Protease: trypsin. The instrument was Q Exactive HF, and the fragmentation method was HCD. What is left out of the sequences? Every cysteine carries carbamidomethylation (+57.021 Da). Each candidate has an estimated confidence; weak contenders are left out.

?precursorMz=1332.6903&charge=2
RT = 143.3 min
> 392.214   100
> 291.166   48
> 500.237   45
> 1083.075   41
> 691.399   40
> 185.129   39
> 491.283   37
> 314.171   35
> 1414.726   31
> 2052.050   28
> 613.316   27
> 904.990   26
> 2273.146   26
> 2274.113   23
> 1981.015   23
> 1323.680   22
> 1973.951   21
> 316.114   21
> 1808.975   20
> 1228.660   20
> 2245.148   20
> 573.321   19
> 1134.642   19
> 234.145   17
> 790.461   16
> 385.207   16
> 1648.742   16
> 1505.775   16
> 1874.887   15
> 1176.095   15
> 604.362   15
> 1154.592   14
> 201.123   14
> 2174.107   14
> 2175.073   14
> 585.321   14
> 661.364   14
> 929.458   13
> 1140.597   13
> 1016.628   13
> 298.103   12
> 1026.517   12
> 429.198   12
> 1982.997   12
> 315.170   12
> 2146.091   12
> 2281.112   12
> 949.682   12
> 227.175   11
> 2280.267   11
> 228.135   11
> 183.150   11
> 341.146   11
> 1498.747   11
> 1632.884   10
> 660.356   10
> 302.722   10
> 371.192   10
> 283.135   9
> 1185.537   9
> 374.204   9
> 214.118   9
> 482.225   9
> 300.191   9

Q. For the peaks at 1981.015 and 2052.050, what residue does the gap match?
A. Delta = 71.035; match: alanine (A) (residue mass 71.037).

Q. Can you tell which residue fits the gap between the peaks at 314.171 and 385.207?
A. The gap equals 71.036 and corresponds to alanine (A), which has a residue mass of 71.037.

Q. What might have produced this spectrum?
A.
* ALEADIAGDTSGEFRDLLVSLVTGSK	confident, 99%

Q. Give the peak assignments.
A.
185.129,b2
201.123,internal-SL
227.175,internal-LL
234.145,y2
291.166,y3
298.103,internal-EAD-18
300.191,internal-LVS
314.171,b3
316.114,internal-EAD
371.192,internal-ADIA
374.204,y4-18
385.207,b4
392.214,y4
429.198,internal-LEAD
482.225,b5-18
491.283,y5
500.237,b5
585.321,a6
604.362,y6
613.316,b6
691.399,y7
790.461,y8
904.990,y17^2
929.458,b18-17^2
1016.628,y10
1026.517,y20^2
1083.075,y21^2
1140.597,y22^2
1176.095,y23^2
1323.680,precursor-18^2
1648.742,b16
1808.975,y17
1874.887,b18
1973.951,b19
1981.015,y19
2052.050,y20
2146.091,a21
2174.107,b21
2273.146,b22

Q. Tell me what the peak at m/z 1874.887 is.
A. m/z 1874.887: b18, the first 18 residues (ALEADIAGDTSGEFRDLL), charge 1+.

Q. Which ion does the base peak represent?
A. The ion y4 gives the peak at m/z 392.214; it corresponds to the last 4 residues (TGSK), charge 1+.